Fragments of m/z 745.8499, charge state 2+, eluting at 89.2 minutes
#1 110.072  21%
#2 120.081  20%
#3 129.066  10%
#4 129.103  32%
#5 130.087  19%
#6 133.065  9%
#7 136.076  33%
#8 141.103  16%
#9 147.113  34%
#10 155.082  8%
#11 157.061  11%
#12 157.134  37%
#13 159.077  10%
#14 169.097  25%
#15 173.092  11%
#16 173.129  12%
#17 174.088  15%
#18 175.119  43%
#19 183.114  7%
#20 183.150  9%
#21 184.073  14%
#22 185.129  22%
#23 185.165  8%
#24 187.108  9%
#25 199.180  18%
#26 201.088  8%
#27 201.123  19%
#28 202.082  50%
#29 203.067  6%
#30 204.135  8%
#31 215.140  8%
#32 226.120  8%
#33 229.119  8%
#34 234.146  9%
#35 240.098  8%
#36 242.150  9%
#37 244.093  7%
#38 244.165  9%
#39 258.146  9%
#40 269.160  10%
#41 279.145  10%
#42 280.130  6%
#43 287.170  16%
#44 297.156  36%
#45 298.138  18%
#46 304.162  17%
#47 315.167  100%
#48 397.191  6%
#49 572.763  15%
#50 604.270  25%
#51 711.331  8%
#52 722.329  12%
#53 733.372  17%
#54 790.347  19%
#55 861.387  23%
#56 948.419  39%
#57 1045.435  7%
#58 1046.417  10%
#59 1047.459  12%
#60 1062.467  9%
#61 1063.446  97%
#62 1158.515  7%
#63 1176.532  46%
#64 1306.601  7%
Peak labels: {"175.119": "y1 +R", "304.162": "y2 +E", "604.270": "y5 +GNE", "790.347": "y6 +W", "861.387": "y7 +A", "948.419": "y8 +S", "1063.446": "y9 +N[+0.9840]", "1176.532": "y10 +I", "202.082": "b2 +NS", "315.167": "b3 +L", "1045.435": "y9-H2O", "1046.417": "y9-NH3", "1158.515": "y10-H2O", "184.073": "b2-H2O", "297.156": "b3-H2O", "298.138": "b3-NH3", "174.088": "a2", "287.170": "a3", "159.077": "internal-SA", "173.129": "internal-SL-CO", "183.114": "internal-SL-H2O", "201.123": "internal-SL", "203.067": "internal-N[+0.9840]S", "229.119": "internal-IN[+0.9840]", "244.093": "internal-NE"}
Putative IDs:
- NSLIN[+0.9840]SAWGNEER (prob. 99%)
PTMs: deamidation on N5
Elemental formula: C62H95N19O24
Species: Caenorhabditis elegans
Measured neutral mass: 1489.685 Da
Order not fixed by the main ion series: N1-S2, G9-E11

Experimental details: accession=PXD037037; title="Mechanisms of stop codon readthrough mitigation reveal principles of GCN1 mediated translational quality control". The study's record names Caenorhabditis elegans and Homo sapiens. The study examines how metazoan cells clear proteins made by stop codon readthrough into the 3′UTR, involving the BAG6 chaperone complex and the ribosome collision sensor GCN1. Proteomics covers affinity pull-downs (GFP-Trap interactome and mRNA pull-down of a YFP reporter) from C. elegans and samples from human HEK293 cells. Digestion was done with trypsin. Setup: Q Exactive HF, HCD.